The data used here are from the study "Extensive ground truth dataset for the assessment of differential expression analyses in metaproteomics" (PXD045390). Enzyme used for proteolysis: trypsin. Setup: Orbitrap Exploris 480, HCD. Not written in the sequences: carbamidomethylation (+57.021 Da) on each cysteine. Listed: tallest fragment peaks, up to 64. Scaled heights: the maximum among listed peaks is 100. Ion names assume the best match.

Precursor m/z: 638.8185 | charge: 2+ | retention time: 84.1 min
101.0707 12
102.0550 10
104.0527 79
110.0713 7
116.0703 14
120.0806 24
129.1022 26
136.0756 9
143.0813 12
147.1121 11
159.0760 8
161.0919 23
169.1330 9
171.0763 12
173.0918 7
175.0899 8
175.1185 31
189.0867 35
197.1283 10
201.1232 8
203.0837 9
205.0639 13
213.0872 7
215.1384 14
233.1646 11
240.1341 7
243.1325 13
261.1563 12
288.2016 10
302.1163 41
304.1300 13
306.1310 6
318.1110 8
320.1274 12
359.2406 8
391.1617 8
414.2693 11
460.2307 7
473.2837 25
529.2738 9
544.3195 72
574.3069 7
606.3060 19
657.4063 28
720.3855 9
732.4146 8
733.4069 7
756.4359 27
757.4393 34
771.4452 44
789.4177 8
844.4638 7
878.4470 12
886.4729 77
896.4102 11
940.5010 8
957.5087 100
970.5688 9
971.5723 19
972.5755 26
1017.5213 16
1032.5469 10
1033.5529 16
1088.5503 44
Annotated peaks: y1 +R at 175.1185 | y2 +L at 288.2016 | y3 +A at 359.2406 | y4 +N at 473.2837 | y5 +A at 544.3195 | y6 +L at 657.4063 | y7 +N at 771.4452 | y8 +D at 886.4729 | y9 +A at 957.5087 | y10 +M at 1088.5503 | b2 +ST at 189.0867 | b3 +M at 320.1274 | b4 +A at 391.1617 | b2-H2O at 171.0763 | b3-H2O at 302.1163 | a2 at 161.0919 | int. MA-CO at 175.0899 | int. MA at 203.0837 | int. TMA at 304.1300 | int. MAD at 318.1110 | immonium M at 104.0527
Candidate: STMADNLANALR
ID confidence: 0.99
Theoretical neutral mass: 1275.6241 Da | Error: -1.3 ppm | Cleavages seen: 10 of 11 | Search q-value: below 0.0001 | Observed mass: 1275.622 Da | Residues the ladder does not order: S1-T2